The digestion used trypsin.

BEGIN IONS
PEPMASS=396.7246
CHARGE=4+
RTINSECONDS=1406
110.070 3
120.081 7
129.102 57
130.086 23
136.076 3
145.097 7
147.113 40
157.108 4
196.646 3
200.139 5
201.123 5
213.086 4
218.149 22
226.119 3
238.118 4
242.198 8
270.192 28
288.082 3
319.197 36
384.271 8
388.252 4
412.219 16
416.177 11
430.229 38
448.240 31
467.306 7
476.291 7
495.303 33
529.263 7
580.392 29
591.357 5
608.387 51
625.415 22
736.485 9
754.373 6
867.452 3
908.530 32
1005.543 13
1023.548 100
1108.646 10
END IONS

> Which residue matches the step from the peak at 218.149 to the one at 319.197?
Gap 101.048: threonine (T), residue mass 101.048.

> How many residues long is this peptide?
A total of 14 residues.

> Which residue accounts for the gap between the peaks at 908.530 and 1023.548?
The distance between the peaks is 115.018, which fits the residue mass of aspartate (D), 115.027.

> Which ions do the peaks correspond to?
* 147.113 = y_1 +K
* 218.149 = y_2 +A
* 319.197 = y_3 +T
* 448.240 = y_4 +E
* 270.192 = b_2 +RL
* 495.303 = b_4 +PQ
* 608.387 = b_5 +L
* 736.485 = b_6 +K
* 908.530 = b_8 +GD
* 1023.548 = b_9 +D
* 129.102 = y_1-H2O
* 130.086 = y_1-NH3
* 200.139 = y_2-H2O
* 201.123 = y_2-NH3
* 430.229 = y_4-H2O
* 591.357 = b_5-NH3
* 388.252 = b_7-H2O^2
* 1005.543 = b_9-H2O
* 242.198 = a_2
* 467.306 = a_4
* 580.392 = a_5
* 226.119 = internal PQ
* 288.082 = internal GDD
* 416.177 = internal KGDD

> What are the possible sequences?
RLPQLKGDDLETAK
Posterior probability: 99%
Also possible: none

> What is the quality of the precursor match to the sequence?
Computed m/z 396.7242, giving +0.9 ppm error.